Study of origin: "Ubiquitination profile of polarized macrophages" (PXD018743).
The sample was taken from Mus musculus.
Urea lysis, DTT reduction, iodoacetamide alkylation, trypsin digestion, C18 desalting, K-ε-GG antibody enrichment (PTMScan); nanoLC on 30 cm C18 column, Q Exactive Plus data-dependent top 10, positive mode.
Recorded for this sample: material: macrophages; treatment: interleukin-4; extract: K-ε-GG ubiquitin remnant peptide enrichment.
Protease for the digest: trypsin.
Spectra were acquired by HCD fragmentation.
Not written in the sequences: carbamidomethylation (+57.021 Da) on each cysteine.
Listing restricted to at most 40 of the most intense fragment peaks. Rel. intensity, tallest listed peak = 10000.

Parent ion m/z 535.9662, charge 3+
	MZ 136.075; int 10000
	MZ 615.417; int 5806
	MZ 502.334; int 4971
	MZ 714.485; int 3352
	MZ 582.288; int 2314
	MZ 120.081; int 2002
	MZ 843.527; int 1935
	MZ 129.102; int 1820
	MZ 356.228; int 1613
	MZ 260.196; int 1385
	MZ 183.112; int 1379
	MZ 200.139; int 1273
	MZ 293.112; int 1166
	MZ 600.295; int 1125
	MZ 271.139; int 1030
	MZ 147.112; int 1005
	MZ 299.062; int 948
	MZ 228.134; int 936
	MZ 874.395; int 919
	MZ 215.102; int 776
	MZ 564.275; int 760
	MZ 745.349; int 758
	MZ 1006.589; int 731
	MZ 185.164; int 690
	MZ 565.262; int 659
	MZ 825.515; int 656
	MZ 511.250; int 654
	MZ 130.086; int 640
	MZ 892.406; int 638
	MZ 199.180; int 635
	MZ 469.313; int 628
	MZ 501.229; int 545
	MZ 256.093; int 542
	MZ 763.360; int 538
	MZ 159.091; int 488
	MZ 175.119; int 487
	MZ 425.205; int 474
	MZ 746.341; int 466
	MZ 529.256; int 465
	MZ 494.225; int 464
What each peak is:
147.112	y1 +K
260.196	y2 +L
502.334	y3 +K(+114.04)
615.417	y4 +I
714.485	y5 +V
843.527	y6 +E
1006.589	y7 +Y
228.134	b2 +QV
529.256	b5 +VDS
600.295	b6 +A
763.360	b7 +Y
892.406	b8 +E
129.102	y1-H2O
130.086	y1-NH3
825.515	y6-H2O
425.205	b4-NH3
511.250	b5-H2O
582.288	b6-H2O
745.349	b7-H2O
874.395	b8-H2O
200.139	a2
215.102	internal VD
293.112	internal YE
356.228	internal IK(+114.04)
469.313	internal IK(+114.04)L
136.075	immonium Y
ID: QVVDSAYEVIK(+114.04)LK
Probability correct: 0.99
Chemical formula: C72H120N18O23 | Source protein: L-lactate dehydrogenase A chain (Ldha, P06151) | Position in protein: 233-245 | Taxon: Mus musculus